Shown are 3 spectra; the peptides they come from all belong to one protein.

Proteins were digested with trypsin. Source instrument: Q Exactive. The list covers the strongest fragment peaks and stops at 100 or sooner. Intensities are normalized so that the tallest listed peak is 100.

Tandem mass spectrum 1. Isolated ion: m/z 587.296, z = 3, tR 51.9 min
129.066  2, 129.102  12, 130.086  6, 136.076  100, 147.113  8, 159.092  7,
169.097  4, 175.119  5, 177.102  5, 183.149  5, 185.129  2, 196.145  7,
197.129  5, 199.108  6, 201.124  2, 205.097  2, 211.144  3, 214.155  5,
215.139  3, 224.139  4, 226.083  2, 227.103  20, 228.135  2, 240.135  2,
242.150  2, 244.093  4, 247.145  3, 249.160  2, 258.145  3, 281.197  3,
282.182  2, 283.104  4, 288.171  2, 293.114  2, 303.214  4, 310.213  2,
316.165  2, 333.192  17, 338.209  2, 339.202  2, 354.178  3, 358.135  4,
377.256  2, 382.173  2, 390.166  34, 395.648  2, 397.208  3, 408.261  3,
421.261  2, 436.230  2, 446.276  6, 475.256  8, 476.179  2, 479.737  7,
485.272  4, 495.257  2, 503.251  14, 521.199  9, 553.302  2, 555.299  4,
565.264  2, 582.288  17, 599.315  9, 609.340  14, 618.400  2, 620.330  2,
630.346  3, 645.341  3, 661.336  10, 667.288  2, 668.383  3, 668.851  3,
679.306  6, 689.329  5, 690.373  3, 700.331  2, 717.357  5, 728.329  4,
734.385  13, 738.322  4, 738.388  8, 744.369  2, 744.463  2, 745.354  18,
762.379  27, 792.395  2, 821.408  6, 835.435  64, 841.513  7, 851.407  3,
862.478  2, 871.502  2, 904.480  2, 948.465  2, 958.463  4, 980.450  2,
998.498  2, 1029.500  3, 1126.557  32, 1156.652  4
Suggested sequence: KINENYYPEYLWK, near certain
Explained peaks: 129.102 y1-18, 130.086 y1-17, 136.076 immonium Y, 147.113 y1, 159.092 immonium W, 199.108 internal PE-28, 226.083 internal NE-18, 227.103 internal PE, 228.135 internal IN, 244.093 internal NE, 293.114 internal EY, 316.165 y2-17, 333.192 y2, 339.202 b3-17, 358.135 internal NEN, 390.166 internal YPE, 446.276 y3, 485.272 b4, 503.251 internal PEYL, 521.199 internal NENY, 582.288 b5-17, 599.315 b5, 609.340 y4, 689.329 internal PEYLW, 734.385 a6, 738.388 y5, 744.369 b6-18, 745.354 b6-17, 762.379 b6, 835.435 y6, 998.498 y7

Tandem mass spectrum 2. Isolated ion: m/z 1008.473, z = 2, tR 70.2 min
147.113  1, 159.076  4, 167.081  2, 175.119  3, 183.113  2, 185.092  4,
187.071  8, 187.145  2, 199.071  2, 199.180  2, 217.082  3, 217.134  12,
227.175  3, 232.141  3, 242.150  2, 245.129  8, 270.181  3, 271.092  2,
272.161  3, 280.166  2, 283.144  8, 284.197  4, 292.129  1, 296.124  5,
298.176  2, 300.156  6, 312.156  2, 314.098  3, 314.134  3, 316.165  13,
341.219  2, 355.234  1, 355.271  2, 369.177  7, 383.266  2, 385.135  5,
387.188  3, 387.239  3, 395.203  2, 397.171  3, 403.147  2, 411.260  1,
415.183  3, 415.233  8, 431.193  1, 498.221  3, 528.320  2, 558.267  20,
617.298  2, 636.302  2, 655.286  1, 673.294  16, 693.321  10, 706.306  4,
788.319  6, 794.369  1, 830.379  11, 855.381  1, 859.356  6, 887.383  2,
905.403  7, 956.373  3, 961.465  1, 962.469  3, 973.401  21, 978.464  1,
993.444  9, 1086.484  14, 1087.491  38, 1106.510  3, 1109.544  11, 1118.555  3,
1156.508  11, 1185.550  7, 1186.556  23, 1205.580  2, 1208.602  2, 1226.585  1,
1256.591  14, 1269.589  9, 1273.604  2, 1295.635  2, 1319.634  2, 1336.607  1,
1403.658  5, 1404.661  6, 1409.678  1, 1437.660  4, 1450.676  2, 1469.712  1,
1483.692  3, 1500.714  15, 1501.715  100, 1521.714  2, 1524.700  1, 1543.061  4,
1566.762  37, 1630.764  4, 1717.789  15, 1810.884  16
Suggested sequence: DAISEPFAVINADDYYGR, near certain
Explained peaks: 159.076 a2, 175.119 y1, 187.071 b2, 232.141 y2, 272.161 a3, 284.197 internal AVI, 296.124 internal SEP-18, 300.156 b3, 314.134 internal SEP, 316.165 internal PFA, 369.177 b4-18, 387.188 b4, 395.203 y3, 415.233 internal PFAV, 498.221 b5-18, 528.320 internal PFAVI, 558.267 y4, 655.286 y5-18, 673.294 y5, 693.321 y12-18^2+, 788.319 y6, 859.356 y7, 956.373 y8-17, 973.401 y8, 1086.484 y9, 1185.550 y10, 1256.591 y11, 1403.658 y12, 1404.661 y12 M+1, 1483.692 y13-17, 1500.714 y13

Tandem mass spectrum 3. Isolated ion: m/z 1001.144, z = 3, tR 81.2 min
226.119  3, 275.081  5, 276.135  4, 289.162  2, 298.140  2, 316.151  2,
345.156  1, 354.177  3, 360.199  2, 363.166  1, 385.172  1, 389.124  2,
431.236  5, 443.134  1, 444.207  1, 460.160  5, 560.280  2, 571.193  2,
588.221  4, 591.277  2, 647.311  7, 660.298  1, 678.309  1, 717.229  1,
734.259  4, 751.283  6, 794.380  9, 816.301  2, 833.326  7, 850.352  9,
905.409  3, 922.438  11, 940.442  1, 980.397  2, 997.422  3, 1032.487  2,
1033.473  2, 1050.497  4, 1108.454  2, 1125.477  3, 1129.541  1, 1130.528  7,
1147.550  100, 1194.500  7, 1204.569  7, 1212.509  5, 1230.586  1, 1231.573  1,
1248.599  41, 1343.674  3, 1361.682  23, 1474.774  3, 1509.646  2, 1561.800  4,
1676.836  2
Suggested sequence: NC[+57.0215]NAQYVFQSLDSLLTPQQFSEAANR, near certain
Explained peaks: 226.119 internal PQ, 275.081 b2, 276.135 internal FQ, 289.162 y2, 298.140 internal SLD-18, 316.151 internal SLD, 354.177 internal PQQ, 360.199 y3, 363.166 internal AQY, 389.124 b3, 431.236 y4, 443.134 b4-17, 444.207 internal QSLD, 460.160 b4, 560.280 y5, 571.193 b5-17, 588.221 b5, 647.311 y6, 734.259 b6-17, 751.283 b6, 794.380 y7, 833.326 b7-17, 850.352 b7, 905.409 y8-17, 922.438 y8, 980.397 b8-17, 997.422 b8, 1032.487 y9-18, 1033.473 y9-17, 1050.497 y9, 1108.454 b9-17, 1125.477 b9, 1129.541 y10-18, 1130.528 y10-17, 1147.550 y10, 1194.500 b10-18, 1212.509 b10, 1230.586 y11-18, 1231.573 y11-17, 1248.599 y11, 1343.674 y12-18, 1361.682 y12, 1474.774 y13, 1509.646 b13-18, 1561.800 y14, 1676.836 y15

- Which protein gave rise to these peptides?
  Nucleotidyl transferase domain-containing protein (FUT82_15020, A0A0B7GYW3, Treponema phagedenis).

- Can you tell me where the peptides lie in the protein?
  NCNAQYVFQSLDSLLTPQQFSEAANR (71-96), DAISEPFAVINADDYYGR (111-128), KINENYYPEYLWK (293-305).

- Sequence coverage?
  covered=57; length=305 residues; coverage=19%